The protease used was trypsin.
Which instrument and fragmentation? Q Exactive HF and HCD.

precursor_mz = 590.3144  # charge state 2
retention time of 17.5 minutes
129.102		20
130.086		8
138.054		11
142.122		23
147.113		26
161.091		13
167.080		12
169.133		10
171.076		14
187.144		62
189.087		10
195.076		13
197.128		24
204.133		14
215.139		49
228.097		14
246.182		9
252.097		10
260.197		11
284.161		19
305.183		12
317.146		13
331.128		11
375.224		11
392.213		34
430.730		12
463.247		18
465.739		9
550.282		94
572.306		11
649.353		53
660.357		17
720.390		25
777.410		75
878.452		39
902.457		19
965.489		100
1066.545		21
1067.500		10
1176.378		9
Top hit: LTSTGAVSASTGK [99%]
Precursor mass error: -0.0 ppm
Share of listed intensity explained: 78%
Order not fixed by the main ion series: none
Annotated peaks:
129.102  y1-H2O+
130.086  y1-NH3+
147.113  y1+
161.091  internal TS-CO
171.076  internal TS-H2O
187.144  a2+
189.087  internal TS
197.128  b2-H2O+
204.133  y2+
215.139  b2+
284.161  b3-H2O+
305.183  y3+
317.146  internal STGA
392.213  y4+
430.730  y10-H2O++
463.247  y5+
550.282  y6+
649.353  y7+
720.390  y8+
777.410  y9+
878.452  y10+
965.489  y11+
1066.545  y12+